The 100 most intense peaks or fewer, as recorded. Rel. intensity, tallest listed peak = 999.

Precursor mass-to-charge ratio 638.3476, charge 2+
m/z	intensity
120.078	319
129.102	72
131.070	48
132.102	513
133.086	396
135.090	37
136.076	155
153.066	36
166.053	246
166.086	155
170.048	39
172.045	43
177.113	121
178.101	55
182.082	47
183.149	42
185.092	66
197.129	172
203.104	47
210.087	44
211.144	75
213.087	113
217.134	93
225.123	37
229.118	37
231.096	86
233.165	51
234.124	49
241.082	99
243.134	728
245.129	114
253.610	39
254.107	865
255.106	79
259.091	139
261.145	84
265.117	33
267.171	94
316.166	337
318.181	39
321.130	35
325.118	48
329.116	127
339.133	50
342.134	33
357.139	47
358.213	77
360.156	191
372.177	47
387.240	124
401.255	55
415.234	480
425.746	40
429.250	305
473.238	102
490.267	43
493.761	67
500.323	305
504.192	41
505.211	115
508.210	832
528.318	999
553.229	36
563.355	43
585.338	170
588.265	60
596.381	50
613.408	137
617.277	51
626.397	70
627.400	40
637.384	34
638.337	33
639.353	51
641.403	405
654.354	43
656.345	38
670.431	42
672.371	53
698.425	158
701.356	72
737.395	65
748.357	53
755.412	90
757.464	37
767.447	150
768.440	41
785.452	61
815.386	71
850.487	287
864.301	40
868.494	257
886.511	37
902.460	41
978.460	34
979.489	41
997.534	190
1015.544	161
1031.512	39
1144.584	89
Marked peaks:
ion	m/z
y1	132.10
a2	183.15
b2	211.14
y2-H2O	243.13
y2	261.15
internal PFA	316.17
internal FAV	318.18
b3	358.21
y3-H2O	372.18
a4	401.26
internal PFAV	415.23
b4	429.25
a5	500.32
b5	528.32
internal PFAVIG	585.34
a6	613.41
y6-H2O	617.28
b6	641.40
a7	670.43
b7	698.43
a8	757.46
b8-H2O	767.45
b8	785.45
b9-H2O	868.49
b9	886.51
b10-H2O	997.53
b10	1015.54
b11	1144.58
Match: LPFAVIGSTEEL (prob. 99%)
Modifications: none
Molecular formula: C59H94N12O19
Calculated monoisotopic mass: 1274.6758 Da
Cleavages seen: 10 of 11
Species: Homo sapiens
Precursor neutral mass: 1274.681 Da
Residues whose order the peaks leave open: L1-P2

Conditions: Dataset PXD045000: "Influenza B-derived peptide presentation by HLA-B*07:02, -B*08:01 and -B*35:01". Species sampled: Homo sapiens. Recorded for this sample: strain: C1R.B*35:01; material: B-lymphoblastoid cells; genotype: transfected with HLA-B*35:01; treatment: uninfected; extract: HLA class I peptides immunopurified with W6/32 antibody; fraction: pool 6. The analysis was done without digesting the sample with a protease. MS/MS acquired on Q Exactive.